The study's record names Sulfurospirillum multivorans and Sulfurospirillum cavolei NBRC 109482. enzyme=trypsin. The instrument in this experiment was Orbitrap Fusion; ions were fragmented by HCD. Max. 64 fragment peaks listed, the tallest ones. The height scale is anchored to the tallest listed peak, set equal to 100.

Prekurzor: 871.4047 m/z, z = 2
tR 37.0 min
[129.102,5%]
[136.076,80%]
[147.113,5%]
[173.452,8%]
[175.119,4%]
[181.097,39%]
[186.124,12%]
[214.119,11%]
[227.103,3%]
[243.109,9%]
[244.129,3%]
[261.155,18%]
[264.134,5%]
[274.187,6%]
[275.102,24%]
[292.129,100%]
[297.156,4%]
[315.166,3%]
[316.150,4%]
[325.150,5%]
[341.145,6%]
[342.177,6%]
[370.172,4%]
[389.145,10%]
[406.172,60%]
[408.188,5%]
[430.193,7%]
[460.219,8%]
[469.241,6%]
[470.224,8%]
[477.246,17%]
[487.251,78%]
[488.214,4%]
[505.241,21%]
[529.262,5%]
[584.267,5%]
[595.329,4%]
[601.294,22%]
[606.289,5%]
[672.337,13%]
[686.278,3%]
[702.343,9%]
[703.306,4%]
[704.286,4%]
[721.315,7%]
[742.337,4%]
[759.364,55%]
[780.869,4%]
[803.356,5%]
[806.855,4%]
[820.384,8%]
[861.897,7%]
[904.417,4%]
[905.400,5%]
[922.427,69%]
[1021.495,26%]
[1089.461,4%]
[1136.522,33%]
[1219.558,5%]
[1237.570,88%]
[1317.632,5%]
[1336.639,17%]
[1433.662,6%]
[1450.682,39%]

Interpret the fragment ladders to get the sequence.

The precursor, m/z 871.4047 with charge state 2+, has neutral mass 1740.795 Da.

The y series goes from the C-terminus, and its starting value is water plus a proton (19.018):
y1 147.113: +128.095 = K
y2 261.155: +114.042 = N
y4 487.251: +226.096 = a gap consistent with E + P
y5 601.294: +114.043 = N
y6 702.343: +101.049 = T
y7 759.364: +57.021 = G
y8 922.427: +163.063 = Y
y9 1021.495: +99.068 = V
y10 1136.522: +115.027 = D
y11 1237.570: +101.048 = T
y12 1336.639: +99.069 = V
y13 1450.682: +114.043 = N
Subtract the last y ion from the whole peptide (MH+): 291.12 = a gap consistent with Q + Y

b ladder, starting at 1.007 for a proton, read from the N-terminus:
b2 292.129: +291.122 = a gap consistent with Q + Y
b3 406.172: +114.043 = N
b4 505.241: +99.069 = V
b5 606.289: +101.048 = T
b6 721.315: +115.026 = D
b7 820.384: +99.069 = V

These steps get as far as [291.122]NVTDVYGTN[226.096]NK, leaving the gaps open.

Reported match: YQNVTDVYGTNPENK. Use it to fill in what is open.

YQ accounts for the 291.122 gap (calc. 291.122).
PE accounts for the 226.096 gap (calc. 226.095).
The peptide's calculated mass is 1740.795 Da.

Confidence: 99%
Ions assigned:
b2	292.13
y11	1237.57
Y immonium	136.08
y4	487.25
y8	922.43
b3	406.17
y7	759.36
y13	1450.68
y10	1136.52
y9	1021.50
b2-17	275.10
y5	601.29
b4	505.24
y2	261.16
a4	477.25
y12	1336.64
internal NV-28	186.12
internal NV	214.12
b3-17	389.15
y6	702.34
internal QN	243.11
y4-17	470.22
b7	820.38
b6	721.32
internal NVTD	430.19
internal QNV	342.18
y4-18	469.24
internal NPE	341.15
y13-17	1433.66
y1	147.11
y11-18	1219.56
y1-18	129.10
y5-17	584.27
b7-17	803.36
a2	264.13
y8-17	905.40
b5	606.29
b4-17	488.21
internal VTD	316.15
internal NVT-18	297.16
y8-18	904.42
y7-17	742.34
internal GTNP	370.17
y14-18(2+)	780.87
b6-17	704.29
b6-18	703.31
y2-17	244.13
internal PE	227.10
internal NVT	315.17